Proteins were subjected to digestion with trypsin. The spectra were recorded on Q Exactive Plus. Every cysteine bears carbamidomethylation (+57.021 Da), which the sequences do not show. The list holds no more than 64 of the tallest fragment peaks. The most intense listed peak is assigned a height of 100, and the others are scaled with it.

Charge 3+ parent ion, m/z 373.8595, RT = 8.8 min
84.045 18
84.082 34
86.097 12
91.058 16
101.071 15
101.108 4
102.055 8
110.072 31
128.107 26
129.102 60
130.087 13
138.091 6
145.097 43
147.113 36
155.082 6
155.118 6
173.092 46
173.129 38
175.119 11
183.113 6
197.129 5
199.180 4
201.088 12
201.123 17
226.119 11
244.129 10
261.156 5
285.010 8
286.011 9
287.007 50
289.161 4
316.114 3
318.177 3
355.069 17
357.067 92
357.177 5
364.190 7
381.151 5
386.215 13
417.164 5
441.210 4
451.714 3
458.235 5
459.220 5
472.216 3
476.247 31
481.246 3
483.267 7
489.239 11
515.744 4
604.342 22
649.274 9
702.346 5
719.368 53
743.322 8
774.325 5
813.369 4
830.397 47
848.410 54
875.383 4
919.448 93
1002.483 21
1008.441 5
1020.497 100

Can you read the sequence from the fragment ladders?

The precursor appears at m/z 373.8595 with charge 3+; its neutral mass is 1118.557 Da.

Stepping through the y ions from the C-terminus, beginning from water plus a proton (19.018):
y1 147.113: +128.095 = K
y2 261.156: +114.043 = N
y3 318.177: +57.021 = G
y5 476.247: +158.070 = perhaps A + S, or G + T (order unknown)
y6 604.342: +128.095 = K
y7 719.368: +115.026 = D
y8 848.410: +129.042 = E
y9 919.448: +71.038 = A
y10 1020.497: +101.049 = T
Last y ion to MH+: 99.07 = V

So far the sequence reads VTAEDK{158.070}GNK, with masses in place of the unread parts.

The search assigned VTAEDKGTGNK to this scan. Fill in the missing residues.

The gap of 158.070 is GT, calculated 158.069.
Its calculated mass is 1118.557 Da, and the precursor gives 1118.557.

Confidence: 99%
Matched peaks:
immonium E-H2O: 84.045
immonium K-NH3: 84.082
immonium K: 101.108
immonium E: 102.055
y1-H2O: 129.102
y1-NH3: 130.087
internal TA-CO: 145.097
y1: 147.113
internal TA-H2O: 155.082
internal TA: 173.092
a2: 173.129
b2-H2O: 183.113
internal AE: 201.088
b2: 201.123
y2-NH3: 244.129
y2: 261.156
internal AED: 316.114
y3: 318.177
internal TAED: 417.164
y9-NH3++: 451.714
y5-H2O: 458.235
y5-NH3: 459.220
y5: 476.247
y6: 604.342
y7-NH3: 702.346
y7: 719.368
y8-H2O: 830.397
y8: 848.410
y9: 919.448
y10-H2O: 1002.483
y10: 1020.497